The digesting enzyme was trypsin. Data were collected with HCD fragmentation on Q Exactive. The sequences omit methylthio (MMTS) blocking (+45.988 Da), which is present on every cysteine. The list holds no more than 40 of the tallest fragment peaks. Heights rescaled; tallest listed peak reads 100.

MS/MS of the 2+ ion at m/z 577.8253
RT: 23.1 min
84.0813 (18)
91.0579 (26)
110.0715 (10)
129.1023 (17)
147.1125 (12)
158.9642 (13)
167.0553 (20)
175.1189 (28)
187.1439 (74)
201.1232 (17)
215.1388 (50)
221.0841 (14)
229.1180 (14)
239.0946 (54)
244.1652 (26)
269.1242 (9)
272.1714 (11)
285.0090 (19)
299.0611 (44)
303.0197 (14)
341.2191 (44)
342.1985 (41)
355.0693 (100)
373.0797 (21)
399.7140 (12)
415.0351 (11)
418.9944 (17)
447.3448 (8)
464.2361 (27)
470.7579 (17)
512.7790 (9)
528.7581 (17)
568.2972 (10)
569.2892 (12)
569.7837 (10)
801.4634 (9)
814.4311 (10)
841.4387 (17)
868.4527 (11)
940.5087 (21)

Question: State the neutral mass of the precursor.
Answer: 1153.636 Da, the result of (m/z minus 1.00728) times 2.

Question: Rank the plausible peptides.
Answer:
  TLVNKEEPPK, very strong, 99%

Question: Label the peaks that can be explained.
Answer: immonium K-NH3 84.0813 | y1-H2O 129.1023 | y1 147.1125 | a2 187.1439 | b2 215.1388 | y2 244.1652 | y3 341.2191 | y8²⁺ 470.7579 | b7 814.4311 | y7 841.4387 | y8 940.5087

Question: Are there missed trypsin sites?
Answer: Cleavage did not occur after K5; the total is 1.